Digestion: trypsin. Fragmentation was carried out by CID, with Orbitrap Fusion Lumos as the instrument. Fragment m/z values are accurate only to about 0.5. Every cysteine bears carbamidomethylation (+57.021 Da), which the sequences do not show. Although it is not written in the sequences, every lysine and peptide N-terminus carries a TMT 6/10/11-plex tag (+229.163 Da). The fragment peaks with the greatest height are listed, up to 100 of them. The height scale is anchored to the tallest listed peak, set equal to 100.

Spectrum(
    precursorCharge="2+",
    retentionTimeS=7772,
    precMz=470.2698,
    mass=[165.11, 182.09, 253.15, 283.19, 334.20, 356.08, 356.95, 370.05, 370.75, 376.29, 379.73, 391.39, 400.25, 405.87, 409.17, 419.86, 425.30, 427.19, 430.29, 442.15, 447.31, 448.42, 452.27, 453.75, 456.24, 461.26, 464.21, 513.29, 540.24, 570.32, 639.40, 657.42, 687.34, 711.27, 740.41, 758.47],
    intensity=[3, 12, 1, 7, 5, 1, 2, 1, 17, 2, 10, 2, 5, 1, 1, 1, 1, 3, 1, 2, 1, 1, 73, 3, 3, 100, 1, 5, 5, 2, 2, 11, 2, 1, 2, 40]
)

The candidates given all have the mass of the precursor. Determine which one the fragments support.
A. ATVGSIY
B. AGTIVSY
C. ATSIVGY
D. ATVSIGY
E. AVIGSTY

It's E: AVIGSTY. Totals of matched b and y ions: 3 for A, 3 for B, 3 for C, 3 for D and 11 for E.

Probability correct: 0.99
Peak identities: 165.11 y1-17; 182.09 y1; 283.19 y2; 400.25 b2; 427.19 y4; 461.26 precursor-18^2; 513.29 b3; 540.24 y5; 657.42 b5; 758.47 b6